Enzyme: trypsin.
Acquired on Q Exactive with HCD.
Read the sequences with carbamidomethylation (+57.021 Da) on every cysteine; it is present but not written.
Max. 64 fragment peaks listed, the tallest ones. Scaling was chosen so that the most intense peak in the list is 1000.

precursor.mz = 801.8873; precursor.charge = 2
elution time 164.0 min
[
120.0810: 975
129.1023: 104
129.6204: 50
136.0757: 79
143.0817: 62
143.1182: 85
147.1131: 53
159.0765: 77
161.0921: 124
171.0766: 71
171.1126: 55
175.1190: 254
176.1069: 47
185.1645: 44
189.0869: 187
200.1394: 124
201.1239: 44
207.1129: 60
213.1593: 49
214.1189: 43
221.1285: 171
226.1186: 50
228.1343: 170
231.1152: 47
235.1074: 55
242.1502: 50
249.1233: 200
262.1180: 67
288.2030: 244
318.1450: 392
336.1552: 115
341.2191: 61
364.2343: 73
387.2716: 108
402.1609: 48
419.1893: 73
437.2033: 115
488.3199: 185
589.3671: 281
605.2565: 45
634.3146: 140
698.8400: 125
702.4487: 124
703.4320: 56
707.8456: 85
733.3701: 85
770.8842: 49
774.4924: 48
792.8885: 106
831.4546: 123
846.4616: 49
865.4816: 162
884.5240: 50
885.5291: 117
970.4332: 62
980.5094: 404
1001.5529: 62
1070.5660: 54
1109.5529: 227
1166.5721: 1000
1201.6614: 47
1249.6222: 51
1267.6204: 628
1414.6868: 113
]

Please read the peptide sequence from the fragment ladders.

For the precursor at m/z 801.8873 in charge state 2+, the neutral mass is 1601.760 Da.

y ladder from the C-terminus, baseline water + proton = 19.018:
y1 175.1190: +156.1012 = R
y2 288.2030: +113.0840 = L/I
y3 387.2716: +99.0686 = V
y4 488.3199: +101.0483 = T
y5 589.3671: +101.0472 = T
y6 702.4487: +113.0816 = L/I
y7 865.4816: +163.0329 = M(+31.99)
y8 980.5094: +115.0278 = D
y9 1109.5529: +129.0435 = E
y10 1166.5721: +57.0192 = G
y11 1267.6204: +101.0483 = T
y12 1414.6868: +147.0664 = F
MH+ - last y ion: 188.08 = a mass that would fit G + M, or S + T

b series, read from the N-terminus, beginning at a proton (1.007):
b2 189.0869: +188.0796 = a mass that would fit G + M, or S + T
b3 336.1552: +147.0683 = F
b4 437.2033: +101.0481 = T

What the steps support is [188.0796 Da]FTGEDM(diox)LTTVLR; they leave the rest open. Leu and Ile weigh the same, so both are written L.

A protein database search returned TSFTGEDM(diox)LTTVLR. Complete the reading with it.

TS weighs 188.080, for the gap of 188.0796.
The whole peptide comes to 1601.761 Da, against 1601.760 measured.

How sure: strong
Peak assignments: 120.08 imm(F), 159.08 int(TG), 161.09 a2, 171.08 b2-H2O, 175.12 y1, 185.16 int(VL-CO), 189.09 b2, 201.12 int(TV), 207.11 int(SF-CO), 213.16 int(VL), 221.13 int(FT-CO), 231.12 int(FT-H2O), 235.11 int(SF), 249.12 int(FT), 288.20 y2, 318.15 b3-H2O, 336.16 b3, 387.27 y3, 419.19 b4-H2O, 437.20 b4, 488.32 y4, 589.37 y5, 605.26 b6-H2O, 634.31 y11++, 698.84 y12-H2O++, 702.45 y6, 707.85 y12++, 792.89 precursor-H2O++, 865.48 y7, 980.51 y8, 1109.55 y9, 1166.57 y10, 1267.62 y11, 1414.69 y12